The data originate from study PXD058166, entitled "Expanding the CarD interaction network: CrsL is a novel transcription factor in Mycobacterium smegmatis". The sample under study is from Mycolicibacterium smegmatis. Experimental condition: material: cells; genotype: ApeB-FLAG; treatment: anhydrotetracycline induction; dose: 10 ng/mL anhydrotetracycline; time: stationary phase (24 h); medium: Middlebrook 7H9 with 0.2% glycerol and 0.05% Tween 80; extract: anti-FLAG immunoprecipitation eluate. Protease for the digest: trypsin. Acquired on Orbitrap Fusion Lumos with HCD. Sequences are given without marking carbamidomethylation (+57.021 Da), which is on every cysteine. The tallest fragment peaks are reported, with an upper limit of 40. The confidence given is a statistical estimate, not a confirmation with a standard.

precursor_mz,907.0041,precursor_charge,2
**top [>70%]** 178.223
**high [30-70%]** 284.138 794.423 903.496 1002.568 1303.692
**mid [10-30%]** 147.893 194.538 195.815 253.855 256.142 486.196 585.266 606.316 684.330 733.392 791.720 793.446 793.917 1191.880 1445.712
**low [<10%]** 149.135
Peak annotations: 486.196 internal PWSD, 585.266 internal PWSDV, 684.330 internal PWSDVV, 733.392 y7, 793.917 y15^2, 794.423 y15^2 13C, 903.496 y9, 1002.568 y10, 1303.692 y13
Putative peptide: LIPWSDVVGLSFPVGAR
Confidence: probable, 90%
Modified residues: none | Elemental formula: C86H133N21O22 | Calculated monoisotopic mass: 1811.9934 Da | Precursor error: +0.1 ppm | Share of listed intensity explained: 51% | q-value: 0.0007 | Stretches of unproven order: P3-W4, S5-V7, G9-L10, S11-R17